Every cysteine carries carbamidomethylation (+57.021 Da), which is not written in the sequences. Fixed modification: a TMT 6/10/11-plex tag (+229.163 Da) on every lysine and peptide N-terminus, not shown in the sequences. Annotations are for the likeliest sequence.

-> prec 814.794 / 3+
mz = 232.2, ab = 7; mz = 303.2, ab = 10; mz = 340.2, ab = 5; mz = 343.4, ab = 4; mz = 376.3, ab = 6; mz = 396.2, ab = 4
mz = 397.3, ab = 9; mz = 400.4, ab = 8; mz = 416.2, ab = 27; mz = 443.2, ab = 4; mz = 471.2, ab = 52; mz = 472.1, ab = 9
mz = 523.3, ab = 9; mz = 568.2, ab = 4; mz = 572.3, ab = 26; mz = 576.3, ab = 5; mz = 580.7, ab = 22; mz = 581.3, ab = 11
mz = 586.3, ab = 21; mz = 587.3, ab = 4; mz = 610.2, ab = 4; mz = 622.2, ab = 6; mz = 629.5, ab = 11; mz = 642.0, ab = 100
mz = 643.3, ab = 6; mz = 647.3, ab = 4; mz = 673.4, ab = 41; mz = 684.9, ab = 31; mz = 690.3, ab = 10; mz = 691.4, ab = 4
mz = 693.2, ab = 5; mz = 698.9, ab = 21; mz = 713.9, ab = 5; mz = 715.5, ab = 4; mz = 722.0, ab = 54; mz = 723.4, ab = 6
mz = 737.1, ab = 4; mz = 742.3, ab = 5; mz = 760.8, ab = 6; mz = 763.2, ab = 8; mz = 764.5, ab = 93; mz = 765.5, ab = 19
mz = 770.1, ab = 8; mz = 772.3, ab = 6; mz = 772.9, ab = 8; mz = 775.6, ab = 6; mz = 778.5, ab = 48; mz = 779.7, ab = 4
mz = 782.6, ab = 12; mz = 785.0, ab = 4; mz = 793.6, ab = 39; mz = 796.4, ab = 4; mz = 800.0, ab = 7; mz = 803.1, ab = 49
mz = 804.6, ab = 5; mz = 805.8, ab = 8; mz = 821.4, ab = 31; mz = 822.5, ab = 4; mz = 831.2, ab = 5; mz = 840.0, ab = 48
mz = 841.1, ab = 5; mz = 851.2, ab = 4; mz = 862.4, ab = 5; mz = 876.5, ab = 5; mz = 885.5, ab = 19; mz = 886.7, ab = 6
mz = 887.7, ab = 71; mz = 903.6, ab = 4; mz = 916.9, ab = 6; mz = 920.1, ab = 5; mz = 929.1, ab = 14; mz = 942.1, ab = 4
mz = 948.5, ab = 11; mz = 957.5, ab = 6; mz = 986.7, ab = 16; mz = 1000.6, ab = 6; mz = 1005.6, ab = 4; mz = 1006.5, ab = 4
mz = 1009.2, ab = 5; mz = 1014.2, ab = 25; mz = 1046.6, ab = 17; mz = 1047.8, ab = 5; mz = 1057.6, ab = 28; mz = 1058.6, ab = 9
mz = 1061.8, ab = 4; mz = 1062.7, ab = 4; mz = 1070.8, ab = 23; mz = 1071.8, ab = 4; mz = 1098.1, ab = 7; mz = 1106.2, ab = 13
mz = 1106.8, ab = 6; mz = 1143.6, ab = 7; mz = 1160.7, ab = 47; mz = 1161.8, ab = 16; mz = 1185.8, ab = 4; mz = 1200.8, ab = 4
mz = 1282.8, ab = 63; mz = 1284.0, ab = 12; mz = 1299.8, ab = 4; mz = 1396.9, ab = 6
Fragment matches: 232.2 -> y2 | 303.2 -> y3 | 416.2 -> y4 | 586.3 -> y6 | 673.4 -> y7 | 1000.6 -> y10 | 1057.6 -> y11 | 1282.8 -> y13 | 642.0 -> y13++ | 1396.9 -> y14 | 698.9 -> y14++ | 763.2 -> y15++ | 840.0 -> y17++ | 986.7 -> y20++ | 400.4 -> b2 | 471.2 -> b3 | 764.5 -> b6 | 821.4 -> b7 | 1046.6 -> b9 | 1160.7 -> b10 | 629.5 -> b11++ | 722.0 -> b13++ | 778.5 -> b14++ | 885.5 -> b16++ | 957.5 -> b18++ | 1014.2 -> b19++ | 1070.8 -> b20++ | 1106.2 -> b21++ | 1143.6 -> b10-NH3 | 948.5 -> b18-H2O++ | 443.2 -> a3 | 690.3 -> y14-NH3++ or y14-H2O++ | 929.1 -> b17++ or y19-H2O++ | 472.1 -> b3 isotope | 587.3 -> y6 isotope | 765.5 -> b6 isotope | 822.5 -> b7 isotope | 1058.6 -> y11 isotope | 1161.8 -> b10 isotope | 1284.0 -> y13 isotope
Ranked matches:
1. LGAPPVGPQNPQGIDVSGLLAGR 0.99
Modifications: only the fixed ones
Elemental formula: C105[13C]4H181N30[15N]O32
Calculated mass: 2441.3593 Da
Share of listed intensity explained: 65%
Cleavages seen: 17 of 22
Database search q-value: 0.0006
Organism: Paratrimastix pyriformis
Residues the ladder does not order: L1-G2, P4-V6, D15-V16, G22-R23

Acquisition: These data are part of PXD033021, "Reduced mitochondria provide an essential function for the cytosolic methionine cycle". Species sampled: Paratrimastix pyriformis. The sample: material: cells; tmt channels: differential centrifugation subcellular fractions (LOPIT). Cleaved with trypsin. Note that the data were acquired on Orbitrap Fusion with CID fragmentation. MS2 resolution: low (0.5 m/z tolerance).